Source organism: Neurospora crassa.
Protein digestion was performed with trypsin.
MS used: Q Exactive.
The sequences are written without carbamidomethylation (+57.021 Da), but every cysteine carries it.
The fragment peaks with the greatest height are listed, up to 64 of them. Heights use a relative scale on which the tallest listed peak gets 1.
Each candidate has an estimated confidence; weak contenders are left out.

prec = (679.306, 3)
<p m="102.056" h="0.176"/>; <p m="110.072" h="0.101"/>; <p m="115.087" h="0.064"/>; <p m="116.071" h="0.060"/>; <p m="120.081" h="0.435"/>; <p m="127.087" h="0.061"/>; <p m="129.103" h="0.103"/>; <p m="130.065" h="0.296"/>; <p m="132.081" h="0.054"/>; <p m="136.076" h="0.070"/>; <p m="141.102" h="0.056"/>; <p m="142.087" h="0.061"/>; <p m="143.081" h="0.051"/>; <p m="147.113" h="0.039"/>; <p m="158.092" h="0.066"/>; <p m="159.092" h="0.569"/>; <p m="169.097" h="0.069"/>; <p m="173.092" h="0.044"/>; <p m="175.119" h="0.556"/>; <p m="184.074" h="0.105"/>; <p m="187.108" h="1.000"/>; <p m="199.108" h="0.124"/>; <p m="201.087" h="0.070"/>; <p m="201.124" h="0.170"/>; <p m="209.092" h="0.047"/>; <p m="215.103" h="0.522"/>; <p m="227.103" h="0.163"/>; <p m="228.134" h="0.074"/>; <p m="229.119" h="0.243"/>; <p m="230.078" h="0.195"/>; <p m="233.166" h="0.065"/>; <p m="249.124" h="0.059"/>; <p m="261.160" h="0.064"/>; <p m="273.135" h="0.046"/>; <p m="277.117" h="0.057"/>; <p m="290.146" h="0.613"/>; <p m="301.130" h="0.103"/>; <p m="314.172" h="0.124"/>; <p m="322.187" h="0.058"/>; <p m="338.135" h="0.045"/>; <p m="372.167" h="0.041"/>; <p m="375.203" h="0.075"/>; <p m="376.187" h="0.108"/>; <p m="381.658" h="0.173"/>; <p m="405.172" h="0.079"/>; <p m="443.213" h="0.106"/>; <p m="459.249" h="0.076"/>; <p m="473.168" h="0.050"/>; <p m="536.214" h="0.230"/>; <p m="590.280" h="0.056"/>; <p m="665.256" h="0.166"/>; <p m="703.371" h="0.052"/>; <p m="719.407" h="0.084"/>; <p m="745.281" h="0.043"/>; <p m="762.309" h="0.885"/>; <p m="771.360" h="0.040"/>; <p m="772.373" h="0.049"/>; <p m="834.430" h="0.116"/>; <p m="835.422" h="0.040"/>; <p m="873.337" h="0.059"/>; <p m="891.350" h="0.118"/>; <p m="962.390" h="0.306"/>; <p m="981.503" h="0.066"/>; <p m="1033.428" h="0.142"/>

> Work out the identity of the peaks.
a2 (187.108), y6 (762.309), y2 (290.146), immonium W (159.092), y1 (175.119), b2 (215.103), immonium F (120.081), y8 (962.390), internal-VE (229.119), y4 (536.214), immonium E (102.056), y6++ (381.658), internal-VE-CO (201.124), y5 (665.256), internal-EP (227.103), y9 (1033.428), b3 (314.172), internal-EP-CO (199.108), y7 (891.350), internal-VEF (376.187), b4 (443.213), internal-NW (301.130), y3 (405.172), internal-FLN (375.203), internal-LN (228.134), internal-AE (201.087), y1-NH3 (158.092), internal-FL-CO (233.166), internal-FL (261.160), internal-AA-CO (115.087), internal-EF-CO (249.124), y7-H2O (873.337), internal-EF (277.117), b5 (590.280), b6 (703.371), internal-AA (143.081), internal-PEMD (473.168), internal-EP-H2O (209.092), internal-NW-CO (273.135), internal-AE-CO (173.092), y6-NH3 (745.281), internal-NWA (372.167)

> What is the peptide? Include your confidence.
DVVEFLNWAAEPEMDDR - 0.99